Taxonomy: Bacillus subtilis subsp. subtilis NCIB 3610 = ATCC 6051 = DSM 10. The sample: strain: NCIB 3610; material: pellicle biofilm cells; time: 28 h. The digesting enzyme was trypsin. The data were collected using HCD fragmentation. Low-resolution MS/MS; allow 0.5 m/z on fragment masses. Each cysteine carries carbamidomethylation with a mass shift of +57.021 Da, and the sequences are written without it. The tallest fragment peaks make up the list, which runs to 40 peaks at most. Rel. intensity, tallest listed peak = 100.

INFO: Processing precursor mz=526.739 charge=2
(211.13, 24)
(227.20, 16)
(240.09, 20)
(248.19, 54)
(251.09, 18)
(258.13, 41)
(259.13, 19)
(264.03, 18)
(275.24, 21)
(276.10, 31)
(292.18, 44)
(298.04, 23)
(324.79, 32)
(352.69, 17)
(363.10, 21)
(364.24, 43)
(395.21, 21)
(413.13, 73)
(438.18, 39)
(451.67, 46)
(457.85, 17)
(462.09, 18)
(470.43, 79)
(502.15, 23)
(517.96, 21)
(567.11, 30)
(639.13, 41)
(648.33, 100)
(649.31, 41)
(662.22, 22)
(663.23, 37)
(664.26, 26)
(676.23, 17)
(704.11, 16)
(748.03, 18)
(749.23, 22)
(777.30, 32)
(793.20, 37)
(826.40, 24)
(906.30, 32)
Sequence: M(ox)QEWVDTK (0.99)
PTMs: oxidation on M1
Molecular formula: C45H69N11O16S
Calculated monoisotopic mass: 1051.4644 Da
Intensity explained: 32%
Cleavages seen: 5 of 7
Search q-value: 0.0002
Protein: N-acetyl-S-(2-succino)cysteine monooxygenase (scmK, P54950)
Protein positions: 377-384
Protein's organism: Bacillus subtilis
Residues the ladder does not order: M1-Q2, W4-V5
Fragment assignments:
m/z 248.19: y2
m/z 363.10: y3
m/z 648.33: y5
m/z 324.79: y5^2
m/z 777.30: y6
m/z 276.10: b2
m/z 906.30: b7
m/z 258.13: b2-18
m/z 517.96: prec-18^2
m/z 649.31: y5 13C